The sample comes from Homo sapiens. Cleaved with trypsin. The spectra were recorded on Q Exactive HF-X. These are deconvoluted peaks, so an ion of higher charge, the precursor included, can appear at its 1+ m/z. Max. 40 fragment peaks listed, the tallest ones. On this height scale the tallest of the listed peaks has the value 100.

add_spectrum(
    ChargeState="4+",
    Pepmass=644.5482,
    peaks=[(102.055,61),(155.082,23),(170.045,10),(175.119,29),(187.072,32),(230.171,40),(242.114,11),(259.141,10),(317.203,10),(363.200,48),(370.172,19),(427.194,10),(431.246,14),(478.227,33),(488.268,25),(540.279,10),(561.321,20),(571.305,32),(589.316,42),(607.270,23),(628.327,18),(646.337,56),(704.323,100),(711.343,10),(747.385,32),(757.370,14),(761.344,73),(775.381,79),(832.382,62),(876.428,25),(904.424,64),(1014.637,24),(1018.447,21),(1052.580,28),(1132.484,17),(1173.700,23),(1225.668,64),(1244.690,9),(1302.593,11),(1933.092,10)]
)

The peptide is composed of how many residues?
Peptide length = 25 residues.

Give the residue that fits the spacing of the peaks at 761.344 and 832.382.
A difference of 71.038 is observed; it matches alanine (A), residue mass 71.037.

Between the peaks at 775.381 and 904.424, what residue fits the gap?
Peak-to-peak difference 129.043; matches glutamate (E), residue mass 129.043.

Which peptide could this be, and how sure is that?
[TMT6plex]-SGGGTGEEPGSQGLNGEAGPEDSTR (prob. 99%)

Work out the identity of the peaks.
| m/z | ion |
|---|---|
| 175.119 | y1 |
| 363.200 | y3 |
| 478.227 | y4 |
| 607.270 | y5 |
| 704.323 | y6 |
| 761.344 | y7 |
| 832.382 | y8 |
| 1018.447 | y10 |
| 1132.484 | y11 |
| 1302.593 | y13 |
| 317.203 | b1 |
| 431.246 | b3 |
| 488.268 | b4 |
| 589.316 | b5 |
| 646.337 | b6 |
| 775.381 | b7 |
| 904.424 | b8 |
| 259.141 | y2-NH3 |
| 571.305 | b5-H2O |
| 628.327 | b6-H2O |
| 757.370 | b7-H2O |
| 561.321 | a5 |
| 747.385 | a7 |
| 876.428 | a8 |
| 155.082 | internal PG |
| 187.072 | internal GE |
| 242.114 | internal PGS |
| 370.172 | internal PGSQ |
| 427.194 | internal PGSQG |
| 540.279 | internal PGSQGL |
| 102.055 | E immonium |
| 230.171 | intact tag |